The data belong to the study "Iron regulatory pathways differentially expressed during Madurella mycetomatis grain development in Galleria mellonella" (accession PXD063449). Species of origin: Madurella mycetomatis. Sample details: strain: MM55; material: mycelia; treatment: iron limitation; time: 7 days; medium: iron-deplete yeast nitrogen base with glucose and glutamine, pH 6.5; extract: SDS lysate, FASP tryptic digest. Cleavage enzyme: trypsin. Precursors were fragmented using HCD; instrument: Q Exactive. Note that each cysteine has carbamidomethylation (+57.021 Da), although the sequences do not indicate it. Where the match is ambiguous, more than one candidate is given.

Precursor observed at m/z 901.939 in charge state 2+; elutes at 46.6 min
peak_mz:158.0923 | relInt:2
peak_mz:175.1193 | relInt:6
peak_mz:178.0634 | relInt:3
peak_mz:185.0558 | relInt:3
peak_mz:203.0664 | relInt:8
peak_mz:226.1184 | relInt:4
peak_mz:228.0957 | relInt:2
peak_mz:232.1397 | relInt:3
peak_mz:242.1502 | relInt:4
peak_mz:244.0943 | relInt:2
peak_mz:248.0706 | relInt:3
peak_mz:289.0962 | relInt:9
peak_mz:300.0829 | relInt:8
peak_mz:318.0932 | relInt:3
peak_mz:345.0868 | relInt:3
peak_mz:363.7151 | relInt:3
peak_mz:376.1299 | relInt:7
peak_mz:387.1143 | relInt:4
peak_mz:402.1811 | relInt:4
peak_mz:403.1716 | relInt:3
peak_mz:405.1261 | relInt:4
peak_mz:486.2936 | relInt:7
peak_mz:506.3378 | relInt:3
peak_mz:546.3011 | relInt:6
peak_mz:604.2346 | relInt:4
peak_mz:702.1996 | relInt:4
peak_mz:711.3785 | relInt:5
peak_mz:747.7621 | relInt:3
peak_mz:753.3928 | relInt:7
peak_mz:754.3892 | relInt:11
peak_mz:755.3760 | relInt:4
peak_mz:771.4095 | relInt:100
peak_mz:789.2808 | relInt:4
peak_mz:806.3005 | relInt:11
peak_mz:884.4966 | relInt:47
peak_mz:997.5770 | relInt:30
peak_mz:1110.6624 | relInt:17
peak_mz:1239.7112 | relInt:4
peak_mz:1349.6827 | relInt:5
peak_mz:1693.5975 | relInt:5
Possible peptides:
- DSDSCQLIIPQSQVGR	high, 99%
Intensity explained: 80%
Bond coverage: 10 of 15
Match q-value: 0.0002
Source protein: Rab GDP dissociation inhibitor (MMYC01_210451, A0A175VNN4)
Protein positions: 333-348
Specificity: one end was not made by the enzyme
Order taken from the database: D1-S2, C5-Q6, P10-Q11, S12-V14
Ion assignments: 771.4095 [y7], 884.4966 [y8], 997.5770 [y9], 1110.6624 [y10], 806.3005 [b7], 754.3892 [y7-NH3], 289.0962 [internal CQ], 203.0664 [b2], 300.0829 [b3-H2O], 376.1299 [internal SCQ], 546.3011 [y5], 175.1193 [y1], 387.1143 [b4-H2O], 242.1502 [internal QL], 405.1261 [b4], 226.1184 [internal PQ], 402.1811 [internal CQL], 318.0932 [b3], 248.0706 [internal SC], 232.1397 [y2], 185.0558 [b2-H2O], 158.0923 [y1-NH3]